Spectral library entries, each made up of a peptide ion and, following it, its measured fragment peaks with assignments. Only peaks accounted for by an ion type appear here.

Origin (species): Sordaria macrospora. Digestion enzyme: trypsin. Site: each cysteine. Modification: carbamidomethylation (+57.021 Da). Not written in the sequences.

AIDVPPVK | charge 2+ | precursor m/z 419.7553
157.133 (100) a2
440.287 (71) y4
86.097 (55) L/I immonium
654.382 (29) y6
185.128 (21) b2
539.354 (13) y5
300.155 (11) b3
294.181 (8) int. VPP
343.234 (7) y3
422.275 (6) y4-H2O
187.107 (4) int. DV-CO
147.113 (4) y1
229.118 (3) int. ID
129.102 (3) y1-H2O
197.128 (2) int. VP
215.103 (2) int. DV
84.081 (2) K-NH3 immonium
130.086 (1) y1-NH3
312.156 (1) int. DVP
409.209 (1) int. DVPP
Conf.: firm

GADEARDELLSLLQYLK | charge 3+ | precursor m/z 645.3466
864.520 (100) y7
957.427 (98) b9
844.341 (79) b8
664.400 (54) y5
1139.533 (28) b11-H2O
423.259 (27) y3
777.487 (26) y6
977.599 (23) y8
551.317 (18) y4
1070.510 (15) b10
1157.537 (15) b11
903.486 (15) y15++
405.212 (14) int. LQY
929.430 (14) a9
242.149 (14) int. LQ
173.129 (13) int. LS-CO
534.291 (12) y4-NH3
147.113 (12) y1
1042.519 (10) a10
201.123 (10) int. LS
260.196 (8) y2
715.300 (8) b7
245.076 (8) int. DE
816.344 (7) a8
244.092 (6) b3
1270.611 (6) b12
314.206 (5) int. LLS
472.215 (5) int. DEAR
518.297 (5) int. LLQY
533.303 (5) y4-H2O
292.127 (5) b6-NH3++
296.197 (4) int. LLS-H2O
939.406 (3) b9-H2O
1383.697 (3) b13
781.445 (3) y13++
600.277 (2) b6
845.974 (2) y14++
442.263 (2) int. SLLQ
355.234 (2) int. LLQ
1090.692 (2) y9
826.334 (2) b8-H2O
Conf.: firm

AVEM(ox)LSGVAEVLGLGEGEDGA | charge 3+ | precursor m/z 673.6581
1003.475 (100) b10
803.397 (55) b8
874.433 (40) b9
187.071 (37) int. GE
1102.542 (36) b11
147.076 (32) y2
244.092 (26) y3-H2O
634.230 (20) y7
704.325 (18) b7
262.103 (16) y3
173.055 (16) int. DG
201.087 (16) int. AE
302.098 (16) int. GED
171.113 (16) b2
804.328 (15) y9
616.224 (15) y7-H2O
430.156 (14) y5-H2O
300.155 (14) b3
143.117 (13) a2
560.273 (12) b5
985.467 (12) b10-H2O
785.388 (11) b8-H2O
448.167 (11) y5
686.315 (11) b7-H2O
373.135 (11) y4-H2O
159.076 (10) int. GE-CO
856.414 (9) b9-H2O
786.326 (9) y9-H2O
357.175 (9) int. GVAE
747.314 (8) y8
739.399 (8) b8-CH4SO
1084.527 (7) b11-H2O
359.117 (7) int. GEDG
447.187 (7) b4
939.478 (7) b10-CH4SO
1272.637 (7) b13
277.084 (7) int. EM(ox)
917.411 (7) y10
228.133 (6) int. GVA
532.281 (6) a5
284.087 (5) int. GED-H2O
169.061 (5) int. GE-H2O
Conf.: firm

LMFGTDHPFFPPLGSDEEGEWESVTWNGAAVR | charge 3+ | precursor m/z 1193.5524
874.453 (100) y8
1060.552 (87) y10
1189.594 (69) y11
587.326 (33) y6
773.404 (31) y7
1375.681 (31) y12
973.521 (24) y9
802.353 (24) b7
473.283 (18) y5
1046.471 (15) b9
1561.739 (14) y14
345.224 (10) y3
567.277 (9) int. PPLGSD
1504.719 (7) y13
316.128 (5) int. EW
274.187 (5) y2
245.131 (5) b2
1171.576 (3) y11-H2O
1195.534 (3) b21++
1042.534 (3) y10-H2O
1290.591 (3) b11
1690.772 (3) y15
899.399 (2) b8
308.196 (2) int. PPL
1018.485 (2) a9
421.171 (2) int. FGTD
373.153 (2) int. GEW
288.134 (1) int. TW
Conf.: firm